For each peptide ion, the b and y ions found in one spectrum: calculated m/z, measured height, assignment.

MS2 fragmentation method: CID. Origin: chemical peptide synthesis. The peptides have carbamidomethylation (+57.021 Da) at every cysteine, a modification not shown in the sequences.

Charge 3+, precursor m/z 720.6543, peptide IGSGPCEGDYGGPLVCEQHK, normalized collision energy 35
1. 258.145 : 25 <b3>
2. 271.140 : 3 <y4^2>
3. 284.172 : 35 <y2>
4. 315.166 : 37 <b4>
5. 351.155 : 38 <y5^2>
6. 400.690 : 38 <y6^2>
7. 412.219 : 30 <b5>
8. 412.230 : 30 <y3>
9. 457.232 : 15 <y7^2>
10. 505.758 : 326 <y8^2>
11. 534.269 : 165 <y9^2>
12. 541.273 : 76 <y4>
13. 562.779 : 179 <y10^2>
14. 572.250 : 48 <b6>
15. 644.311 : 488 <y11^2>
16. 701.292 : 612 <b7>
17. 701.304 : 612 <y5>
18. 730.335 : 284 <y13^2>
19. 758.314 : 45 <b8>
20. 794.857 : 341 <y14^2>
21. 800.372 : 287 <y6>
22. 873.341 : 144 <b9>
23. 874.872 : 247 <y15^2>
24. 913.456 : 85 <y7>
25. 923.398 : 999 <y16^2>
26. 951.909 : 591 <y17^2>
27. 995.425 : 403 <y18^2>
28. 1007.425 : 88 <b19^2>
29. 1010.509 : 106 <y8>
30. 1023.936 : 667 <y19^2>
31. 1036.404 : 27 <b10>
32. 1067.530 : 48 <y9>
33. 1093.426 : 25 <b11>
34. 1124.552 : 61 <y10>
35. 1150.447 : 119 <b12>
36. 1247.500 : 8 <b13>
37. 1287.615 : 50 <y11>
38. 1360.584 : 37 <b14>
39. 1402.642 : 2 <y12>
40. 1459.652 : 28 <b15>
41. 1459.663 : 28 <y13>
42. 1588.706 : 2 <y14>
43. 1748.725 : 1 <b17>
44. 1748.737 : 1 <y15>

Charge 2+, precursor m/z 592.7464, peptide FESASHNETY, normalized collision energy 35
1. 283.129 : 319 <y2>
2. 330.143 : 3 <b6^2>
3. 364.150 : 93 <b3>
4. 375.656 : 4 <y6^2>
5. 387.164 : 12 <b7^2>
6. 411.175 : 17 <y7^2>
7. 412.171 : 9 <y3>
8. 435.187 : 23 <b4>
9. 502.209 : 926 <b9^2>
10. 519.212 : 18 <y9^2>
11. 522.219 : 14 <b5>
12. 526.214 : 30 <y4>
13. 659.278 : 84 <b6>
14. 663.273 : 64 <y5>
15. 750.305 : 185 <y6>
16. 773.321 : 65 <b7>
17. 821.342 : 144 <y7>
18. 902.364 : 519 <b8>
19. 908.374 : 999 <y8>
20. 1003.412 : 813 <b9>
21. 1037.417 : 29 <y9>

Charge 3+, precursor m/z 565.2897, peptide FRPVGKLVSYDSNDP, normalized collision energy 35
1. 201.118 : 2 <b3^2>
2. 231.098 : 10 <y2>
3. 279.163 : 4 <b5^2>
4. 304.177 : 6 <b2>
5. 343.211 : 8 <b6^2>
6. 345.140 : 3 <y3>
7. 399.753 : 9 <b7^2>
8. 401.230 : 3 <b3>
9. 432.173 : 12 <y4>
10. 449.287 : 130 <b8^2>
11. 492.803 : 25 <b9^2>
12. 500.298 : 12 <b4>
13. 547.199 : 163 <y5>
14. 569.275 : 1 <y10^2>
15. 574.335 : 18 <b10^2>
16. 631.848 : 44 <b11^2>
17. 647.320 : 11 <y12^2>
18. 675.364 : 18 <b12^2>
19. 685.414 : 5 <b6>
20. 710.263 : 13 <y6>
21. 732.386 : 68 <b13^2>
22. 789.899 : 999 <b14^2>
23. 797.295 : 16 <y7>
24. 798.498 : 17 <b7>
25. 896.363 : 2 <y8>
26. 897.567 : 2 <b8>
27. 984.599 : 2 <b9>
28. 1009.447 : 1 <y9>
29. 1194.564 : 1 <y11>

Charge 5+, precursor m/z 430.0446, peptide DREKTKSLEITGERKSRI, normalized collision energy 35
1. 132.102 : 9 <y1>
2. 177.096 : 1 <b4^3>
3. 188.121 : 3 <y3^2>
4. 201.093 : 13 <b3^2>
5. 220.482 : 34 <y5^3>
6. 252.169 : 3 <y4^2>
7. 253.477 : 2 <b6^3>
8. 265.140 : 7 <b4^2>
9. 272.135 : 15 <b2>
10. 282.487 : 15 <b7^3>
11. 282.503 : 15 <y7^3>
12. 288.203 : 6 <y2>
13. 315.664 : 7 <b5^2>
14. 316.186 : 209 <y8^3>
15. 320.182 : 23 <b8^3>
16. 330.219 : 47 <y5^2>
17. 353.880 : 165 <y9^3>
18. 363.196 : 77 <b9^3>
19. 375.235 : 13 <y3>
20. 379.711 : 65 <b6^2>
21. 394.741 : 62 <y6^2>
22. 396.895 : 110 <y10^3>
23. 400.891 : 208 <b10^3>
24. 401.178 : 208 <b3>
25. 423.227 : 625 <b7^2>
26. 423.251 : 625 <y7^2>
27. 453.581 : 12 <b12^3>
28. 473.775 : 999 <y8^2>
29. 479.769 : 83 <b8^2>
30. 496.595 : 25 <b13^3>
31. 503.330 : 22 <y4>
32. 506.298 : 12 <y13^3>
33. 529.273 : 285 <b4>
34. 530.317 : 298 <y9^2>
35. 539.981 : 33 <y14^3>
36. 544.291 : 476 <b9^2>
37. 548.629 : 7 <b14^3>
38. 582.679 : 15 <y15^3>
39. 594.838 : 124 <y10^2>
40. 600.833 : 237 <b10^2>
41. 620.338 : 1 <b16^3>
42. 630.321 : 8 <b5>
43. 651.357 : 5 <b11^2>
44. 651.380 : 5 <y11^2>
45. 659.431 : 4 <y5>
46. 672.371 : 4 <b17^3>
47. 679.867 : 4 <b12^2>
48. 694.896 : 9 <y12^2>
49. 744.389 : 21 <b13^2>
50. 758.416 : 5 <b6>
51. 788.474 : 1 <y6>
52. 809.468 : 1 <y14^2>
53. 822.439 : 1 <b14^2>
54. 845.448 : 2 <b7>
55. 845.495 : 2 <y7>
56. 938.037 : 1 <y16^2>
57. 946.543 : 1 <y8>
58. 958.532 : 2 <b8>
59. 1008.053 : 1 <b17^2>
60. 1016.087 : 1 <y17^2>